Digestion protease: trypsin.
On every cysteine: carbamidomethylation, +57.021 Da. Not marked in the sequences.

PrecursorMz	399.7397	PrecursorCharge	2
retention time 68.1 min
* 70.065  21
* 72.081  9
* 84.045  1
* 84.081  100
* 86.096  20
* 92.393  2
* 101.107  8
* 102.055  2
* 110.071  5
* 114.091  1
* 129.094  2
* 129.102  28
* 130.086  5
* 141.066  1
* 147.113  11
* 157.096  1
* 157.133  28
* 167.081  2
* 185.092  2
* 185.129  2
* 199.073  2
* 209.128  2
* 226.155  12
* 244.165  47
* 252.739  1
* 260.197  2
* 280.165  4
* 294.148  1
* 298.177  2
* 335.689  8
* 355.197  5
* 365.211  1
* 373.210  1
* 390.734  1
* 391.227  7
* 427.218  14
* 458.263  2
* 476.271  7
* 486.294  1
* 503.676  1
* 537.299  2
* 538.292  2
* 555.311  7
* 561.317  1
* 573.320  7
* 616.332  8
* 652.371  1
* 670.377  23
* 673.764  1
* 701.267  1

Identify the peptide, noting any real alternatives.
#1 KPSLEPK	secure

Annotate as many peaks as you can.
y1	147.113
y2	244.165
y3	373.210
y4	486.294
y5	573.320
y6	670.377
y6(2+)	335.689
b2	226.155
b5	555.311
b6	652.371
y1-H2O	129.102
y1-NH3	130.086
y3-H2O	355.197
b2-NH3	209.128
b5-H2O	537.299
b5-NH3	538.292
a1	101.107
precursor-H2O(2+)	390.734
precursor-NH3(2+)	391.227
int. PS-CO	157.096
int. PS-H2O	167.081
int. PS	185.092
int. PSL-H2O	280.165
int. PSL	298.177
int. PSLE	427.218
Imm-P	70.065
Imm-E-H2O	84.045
Imm-K-NH3	84.081
Imm-L/I	86.096
Imm-E	102.055

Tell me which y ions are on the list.
y1, y2, y3, y4, y5 and y6.

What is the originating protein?
Cysteine--tRNA ligase (cysS, P41259, Helicobacter pylori), residues 106 to 112.

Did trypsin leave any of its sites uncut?
Missed sites: 0.